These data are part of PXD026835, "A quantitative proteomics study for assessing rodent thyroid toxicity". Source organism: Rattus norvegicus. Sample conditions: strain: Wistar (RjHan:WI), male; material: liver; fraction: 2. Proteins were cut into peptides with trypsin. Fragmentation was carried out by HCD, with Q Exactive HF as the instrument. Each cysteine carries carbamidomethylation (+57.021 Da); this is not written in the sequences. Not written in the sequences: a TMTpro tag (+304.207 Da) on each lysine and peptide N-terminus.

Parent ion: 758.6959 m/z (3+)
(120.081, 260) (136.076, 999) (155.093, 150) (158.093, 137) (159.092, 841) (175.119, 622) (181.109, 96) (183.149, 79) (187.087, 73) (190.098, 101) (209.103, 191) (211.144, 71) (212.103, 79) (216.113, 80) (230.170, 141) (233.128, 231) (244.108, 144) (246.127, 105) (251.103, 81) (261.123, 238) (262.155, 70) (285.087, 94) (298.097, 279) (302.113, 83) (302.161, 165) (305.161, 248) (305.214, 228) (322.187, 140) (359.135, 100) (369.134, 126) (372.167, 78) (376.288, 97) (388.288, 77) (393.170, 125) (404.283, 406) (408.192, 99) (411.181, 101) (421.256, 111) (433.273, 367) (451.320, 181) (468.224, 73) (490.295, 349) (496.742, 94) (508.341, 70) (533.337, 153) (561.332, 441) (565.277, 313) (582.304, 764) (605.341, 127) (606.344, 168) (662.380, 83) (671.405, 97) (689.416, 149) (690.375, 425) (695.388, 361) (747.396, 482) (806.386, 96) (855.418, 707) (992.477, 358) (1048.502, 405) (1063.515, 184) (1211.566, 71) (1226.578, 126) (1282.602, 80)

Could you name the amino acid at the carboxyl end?
R = arginine.

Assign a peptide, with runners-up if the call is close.
QGAEGWDYAHCLPYFR
Reliability: confident

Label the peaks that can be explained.
120.081 → imm(F)
136.076 → imm(Y)
158.093 → y1-NH3
159.092 → imm(W)
175.119 → y1
181.109 → int AH-CO
183.149 → int LP-CO
209.103 → int AH
211.144 → int LP
216.113 → int GW-CO
233.128 → int PY-CO
244.108 → int GW
261.123 → int PY
298.097 → int HC
302.113 → int WD
305.161 → y2-NH3
305.214 → whole tag
322.187 → y2
359.135 → int GWD
369.134 → int AHC
372.167 → int YAH
408.192 → int PYF
411.181 → int HCL
433.273 → b1
468.224 → y3-NH3
490.295 → b2
496.742 → y7^2
533.337 → a3
561.332 → b3
565.277 → y4-NH3
582.304 → y4
662.380 → a4
690.375 → b4
695.388 → y5
747.396 → b5
855.418 → y6
992.477 → y7
1048.502 → b7
1063.515 → y8
1211.566 → b8
1226.578 → y9
1282.602 → b9

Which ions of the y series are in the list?
y1, y2, y4, y5, y6, y7, y8 and y9.